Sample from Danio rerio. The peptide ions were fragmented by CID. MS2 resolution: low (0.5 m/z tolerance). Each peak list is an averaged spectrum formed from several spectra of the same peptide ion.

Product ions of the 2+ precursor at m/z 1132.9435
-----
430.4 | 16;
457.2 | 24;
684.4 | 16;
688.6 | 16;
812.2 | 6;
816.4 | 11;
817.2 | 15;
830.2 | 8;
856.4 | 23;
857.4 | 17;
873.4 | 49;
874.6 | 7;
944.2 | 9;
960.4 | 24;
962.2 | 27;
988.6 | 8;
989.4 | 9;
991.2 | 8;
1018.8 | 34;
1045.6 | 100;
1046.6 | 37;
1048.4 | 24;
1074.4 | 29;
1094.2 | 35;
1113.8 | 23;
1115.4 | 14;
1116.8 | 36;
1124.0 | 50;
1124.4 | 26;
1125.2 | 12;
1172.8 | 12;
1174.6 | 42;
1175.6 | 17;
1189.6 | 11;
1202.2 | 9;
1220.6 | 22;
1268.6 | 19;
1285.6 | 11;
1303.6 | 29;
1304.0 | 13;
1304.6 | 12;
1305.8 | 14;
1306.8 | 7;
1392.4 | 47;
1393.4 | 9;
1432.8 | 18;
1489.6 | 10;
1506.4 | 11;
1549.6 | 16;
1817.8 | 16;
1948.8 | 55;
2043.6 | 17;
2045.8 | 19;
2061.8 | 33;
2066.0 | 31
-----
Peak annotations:
| m/z | ion |
|---|---|
| 430.4 | y4 |
| 688.6 | y6 |
| 873.4 | y8 |
| 988.6 | y9 |
| 1045.6 | y10 |
| 1174.6 | y11 |
| 1303.6 | y12 |
| 1432.8 | y13 |
| 1018.8 | y18++ |
| 962.2 | b8 |
| 1220.6 | b10 |
| 1392.4 | b12 |
| 1506.4 | b13 |
| 1948.8 | b17 |
| 2061.8 | b18 |
| 856.4 | y8-NH3 |
| 1285.6 | y12-H2O |
| 830.2 | y15-H2O++ |
| 457.2 | b4-NH3 |
| 816.4 | b7-NH3 |
| 944.2 | b8-H2O |
| 1074.4 | b9-NH3 |
| 1489.6 | b13-NH3 |
| 1817.8 | b16-H2O |
| 1549.6 | a14 |
| 1124.0 | precursor-H2O++ |
| 874.6 | y8 isotope |
| 1046.6 | y10 isotope |
| 1175.6 | y11 isotope |
| 1393.4 | b12 isotope |
ID: NDDEDEDEEEGDNAEELLGK (very strong, 99%)
Calculated mass: 2263.8724 Da
Intensity explained: 65%